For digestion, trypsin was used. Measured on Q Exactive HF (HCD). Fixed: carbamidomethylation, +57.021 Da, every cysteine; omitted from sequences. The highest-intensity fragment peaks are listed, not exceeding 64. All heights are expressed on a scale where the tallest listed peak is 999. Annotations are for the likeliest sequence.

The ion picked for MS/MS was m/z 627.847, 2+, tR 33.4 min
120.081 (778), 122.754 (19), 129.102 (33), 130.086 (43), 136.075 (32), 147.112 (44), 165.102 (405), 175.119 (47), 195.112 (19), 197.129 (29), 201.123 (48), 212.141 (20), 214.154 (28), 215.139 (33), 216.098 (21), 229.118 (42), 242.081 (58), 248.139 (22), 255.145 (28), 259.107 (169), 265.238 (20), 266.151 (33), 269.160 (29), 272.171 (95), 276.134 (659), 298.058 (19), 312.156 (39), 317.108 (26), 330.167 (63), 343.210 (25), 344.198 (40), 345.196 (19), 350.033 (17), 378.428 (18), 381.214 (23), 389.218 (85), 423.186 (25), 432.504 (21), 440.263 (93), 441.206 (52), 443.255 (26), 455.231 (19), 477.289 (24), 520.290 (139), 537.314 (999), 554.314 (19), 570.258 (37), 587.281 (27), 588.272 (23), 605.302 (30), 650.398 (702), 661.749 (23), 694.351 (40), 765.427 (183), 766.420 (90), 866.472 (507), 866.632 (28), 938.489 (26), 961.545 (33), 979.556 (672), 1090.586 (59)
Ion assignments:
120.081,immonium F
175.119,y(1)
195.112,int PP
197.129,int LT-18
201.123,int DI-28
215.139,int LT
229.118,int DI
248.139,a(2)
255.145,y(2)-17
259.107,b(2)-17
266.151,int PPA
269.160,y(5)^2
272.171,y(2)
276.134,b(2)
312.156,int LTD-18
330.167,int LTD
343.210,y(3)
389.218,b(3)
440.263,y(4)
520.290,y(5)-17
537.314,y(5)
554.314,y(10)^2
587.281,b(5)-18
588.272,b(5)-17
650.398,y(6)
765.427,y(7)
866.472,y(8)
961.545,y(9)-18
979.556,y(9)
1090.586,y(10)-17
Candidate: FQLTDIPPAPR (confidence 50%); FQLTDLPPAPR (confidence 50%)
Mass alone cannot separate the I and L versions.